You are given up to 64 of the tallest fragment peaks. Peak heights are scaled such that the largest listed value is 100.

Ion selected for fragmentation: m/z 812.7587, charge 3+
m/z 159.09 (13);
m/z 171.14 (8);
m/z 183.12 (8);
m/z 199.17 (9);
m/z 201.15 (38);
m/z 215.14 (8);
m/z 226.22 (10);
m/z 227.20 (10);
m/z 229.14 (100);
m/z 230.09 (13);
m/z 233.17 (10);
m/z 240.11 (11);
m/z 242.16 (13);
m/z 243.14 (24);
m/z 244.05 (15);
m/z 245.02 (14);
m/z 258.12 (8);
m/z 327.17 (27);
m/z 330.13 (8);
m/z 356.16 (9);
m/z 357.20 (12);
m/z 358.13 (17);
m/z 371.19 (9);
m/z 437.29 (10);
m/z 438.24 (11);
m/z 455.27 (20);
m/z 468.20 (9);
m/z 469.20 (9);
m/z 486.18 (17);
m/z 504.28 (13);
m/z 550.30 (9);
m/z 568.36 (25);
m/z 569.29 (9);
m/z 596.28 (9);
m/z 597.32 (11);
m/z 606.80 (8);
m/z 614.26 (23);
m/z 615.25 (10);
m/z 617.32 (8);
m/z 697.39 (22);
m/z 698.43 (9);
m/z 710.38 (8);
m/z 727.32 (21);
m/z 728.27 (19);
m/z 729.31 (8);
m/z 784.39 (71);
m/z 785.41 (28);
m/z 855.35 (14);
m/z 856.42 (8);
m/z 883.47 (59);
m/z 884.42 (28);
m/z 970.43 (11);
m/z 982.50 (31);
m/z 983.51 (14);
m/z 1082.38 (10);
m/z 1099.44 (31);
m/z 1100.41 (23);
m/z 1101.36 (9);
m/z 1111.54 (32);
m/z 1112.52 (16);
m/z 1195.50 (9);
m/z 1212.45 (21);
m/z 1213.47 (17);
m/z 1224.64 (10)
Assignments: 201.15 a2; 226.22 y2; 229.14 b2; 327.17 y3; 330.13 a3; 358.13 b3; 438.24 y4-NH3; 455.27 y4; 468.20 b4-H2O; 469.20 b4-NH3; 486.18 b4; 550.30 y5-H2O or b9²⁺; 568.36 y5; 569.29 y5 isotope; 606.80 b10²⁺; 614.26 b5; 615.25 b5 isotope; 697.39 y6; 698.43 y6 isotope; 727.32 b6; 784.39 y7; 785.41 y7 isotope; 855.35 b7; 856.42 b7 isotope; 883.47 y8; 884.42 y8 isotope; 970.43 b8; 982.50 y9; 983.51 y9 isotope; 1099.44 b9; 1100.41 b9 isotope; 1111.54 y10; 1112.52 y10 isotope; 1212.45 b10; 1213.47 b10 isotope; 1224.64 y11
Sequence: DLEQQLQDELLEVVSELQTAK(+8.01) (99%)
Modified residues: a heavy SILAC label on K21
Theoretical neutral mass: 2435.2523 Da
Matched intensity: 72%
Cleavages seen: 18 of 20
Protein match: Rho GTPase-activating protein 4 (ARHGAP4, P98171)
Location: 148-168
Protein's organism: Homo sapiens
Observed mass: 2435.254 Da

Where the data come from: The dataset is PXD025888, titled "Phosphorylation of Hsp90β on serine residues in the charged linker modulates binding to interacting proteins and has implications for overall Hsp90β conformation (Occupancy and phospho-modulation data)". Sample organism: Homo sapiens. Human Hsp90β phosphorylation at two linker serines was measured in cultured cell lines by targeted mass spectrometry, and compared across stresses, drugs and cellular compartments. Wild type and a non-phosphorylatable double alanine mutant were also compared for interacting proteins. Note that the instrument was Orbitrap Fusion. Fragment masses are of low resolution, good to about 0.5 m/z.